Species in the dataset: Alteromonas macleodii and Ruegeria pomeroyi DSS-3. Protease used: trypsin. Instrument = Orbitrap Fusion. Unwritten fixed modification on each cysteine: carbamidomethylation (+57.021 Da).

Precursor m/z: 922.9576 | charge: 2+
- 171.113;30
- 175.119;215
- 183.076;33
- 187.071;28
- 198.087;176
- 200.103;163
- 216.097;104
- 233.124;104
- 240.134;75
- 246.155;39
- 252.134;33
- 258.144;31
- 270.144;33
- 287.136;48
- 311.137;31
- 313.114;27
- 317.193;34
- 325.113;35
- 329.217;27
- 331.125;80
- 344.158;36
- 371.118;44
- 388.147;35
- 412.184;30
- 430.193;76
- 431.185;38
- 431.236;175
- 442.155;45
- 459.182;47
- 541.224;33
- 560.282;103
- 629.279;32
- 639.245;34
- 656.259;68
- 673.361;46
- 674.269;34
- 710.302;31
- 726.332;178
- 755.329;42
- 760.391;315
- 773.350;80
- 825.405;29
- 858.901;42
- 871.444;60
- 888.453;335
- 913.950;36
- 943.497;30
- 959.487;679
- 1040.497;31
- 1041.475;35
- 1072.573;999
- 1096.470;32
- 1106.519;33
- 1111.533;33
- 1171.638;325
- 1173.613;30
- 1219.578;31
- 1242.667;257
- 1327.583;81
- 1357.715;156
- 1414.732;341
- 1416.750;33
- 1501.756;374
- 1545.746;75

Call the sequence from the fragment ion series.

The precursor m/z of 922.9576 at charge 2+ translates to a neutral mass of 1843.901 Da.

y fragments, read from the C-terminus, starting with one water and one proton (19.018):
y1 175.119: +156.101 = R
y2 246.155: +71.036 = A
y3 317.193: +71.038 = A
y4 431.236: +114.043 = N
y5 560.282: +129.046 = E
y6 673.361: +113.079 = L/I
y7 760.391: +87.030 = S
y8 888.453: +128.062 = Q
y9 959.487: +71.034 = A
y10 1072.573: +113.086 = L/I
y11 1171.638: +99.065 = V
y12 1242.667: +71.029 = A
y14 1414.732: +172.065 = a gap that could be A + T, or D + G
y15 1501.756: +87.024 = S
Intact peptide (MH+) less the final y ion: 343.15 = an unread stretch

The b-ion series, read from the N-terminus, with a start of 1.007 (one proton):
b? 216.097: +215.090 = a gap that could be N + T, or Q + S
b? 344.158: +128.061 = Q
b? 431.185: +87.027 = S
b? 674.269: +243.084 = a gap that could be D + Q, or E + N, or G + W
b? 773.350: +99.081 = V

From these steps alone: (215.090 Da)QS(172.065 Da)AVLAQSLENAAR. Leu and Ile weigh the same, so both are written L.

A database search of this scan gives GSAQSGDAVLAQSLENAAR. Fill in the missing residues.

215.090 = GSA (calculated 215.091)
172.065 = GD (calculated 172.048)
The peptide's calculated mass is 1843.902 Da.

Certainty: 99%
Explained peaks: 1072.573 is y10; 959.487 is y9; 1501.756 is y15; 1414.732 is y14; 888.453 is y8; 1171.638 is y11; 760.391 is y7; 1242.667 is y12; 175.119 is y1; 198.087 is b3-H2O; 431.236 is y4; 200.103 is internal-AQ; 1357.715 is y13; 216.097 is b3; 560.282 is y5; 331.125 is internal-SGDA; 773.350 is b9; 656.259 is b8-H2O; 287.136 is internal-SAQ; 673.361 is y6; 755.329 is b9-H2O; 246.155 is y2; 431.185 is b5; 913.950 is prec-H2O 2+; 344.158 is b4; 388.147 is internal-QSGD; 674.269 is b8; 317.193 is y3; 171.113 is internal-AV; 187.071 is internal-DA